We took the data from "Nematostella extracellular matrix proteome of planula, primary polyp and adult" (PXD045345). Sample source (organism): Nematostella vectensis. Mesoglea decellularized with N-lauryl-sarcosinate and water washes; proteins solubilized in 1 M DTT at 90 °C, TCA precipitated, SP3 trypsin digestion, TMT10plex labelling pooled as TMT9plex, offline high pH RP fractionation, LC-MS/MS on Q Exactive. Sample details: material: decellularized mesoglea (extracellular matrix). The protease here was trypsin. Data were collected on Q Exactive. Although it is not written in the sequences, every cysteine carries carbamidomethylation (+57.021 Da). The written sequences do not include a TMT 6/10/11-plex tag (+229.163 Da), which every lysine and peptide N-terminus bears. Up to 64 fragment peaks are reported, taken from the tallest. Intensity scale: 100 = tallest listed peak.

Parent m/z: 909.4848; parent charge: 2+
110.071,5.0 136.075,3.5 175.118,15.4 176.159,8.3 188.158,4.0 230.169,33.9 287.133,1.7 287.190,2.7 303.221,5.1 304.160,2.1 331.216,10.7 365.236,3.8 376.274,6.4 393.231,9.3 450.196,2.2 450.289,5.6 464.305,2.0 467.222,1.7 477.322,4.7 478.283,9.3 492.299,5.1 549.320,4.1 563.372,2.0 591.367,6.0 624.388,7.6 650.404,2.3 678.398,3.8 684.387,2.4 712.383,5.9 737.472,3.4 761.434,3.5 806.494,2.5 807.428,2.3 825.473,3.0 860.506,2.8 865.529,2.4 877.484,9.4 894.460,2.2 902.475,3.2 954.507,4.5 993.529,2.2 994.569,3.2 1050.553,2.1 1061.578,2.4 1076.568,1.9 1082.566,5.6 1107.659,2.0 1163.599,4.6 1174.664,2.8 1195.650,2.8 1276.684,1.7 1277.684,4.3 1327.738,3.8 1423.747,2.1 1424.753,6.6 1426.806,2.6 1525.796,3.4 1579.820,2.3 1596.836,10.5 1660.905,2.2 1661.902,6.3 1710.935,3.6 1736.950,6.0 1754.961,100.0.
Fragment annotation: 175.118 is y1 | 304.160 is y2 | 467.222 is y3 | 807.428 is y6 | 894.460 is y7 | 993.529 is y8 | 331.216 is b1 | 478.283 is b2 | 591.367 is b3 | 678.398 is b4 | 287.133 is y2-NH3 | 450.196 is y3-NH3 | 1076.568 is y9-CH4SO | 1163.599 is y10-CH4SO | 1276.684 is y11-CH4SO | 1423.747 is y12-CH4SO | 761.434 is b5-CH4SO | 860.506 is b6-CH4SO | 1061.578 is b8-CH4SO | 1174.664 is b9-CH4SO | 303.221 is a1 | 450.289 is a2 | 563.372 is a3 | 650.404 is a4 | 877.484 is p-CH4SO 2+ | 136.075 is imm(Y) | 230.169 is cleaved tag
Sequences that fit:
  TFLSM[Oxidation]VSNLLYER	0.99
PTMs: oxidation on M5
Formula: C79[13C]4H133N18[15N]O24S
Calculated mass: 1816.9596 Da
Precursor error: -2.5 ppm
Matched intensity: 36%
Cleavages seen: 10 of 12
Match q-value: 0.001
Protein: Proteasome subunit beta (NEMVEDRAFT_v1g99390, A7S085)
Precursor neutral mass: 1816.955 Da
Stretches of unproven order: N8-L10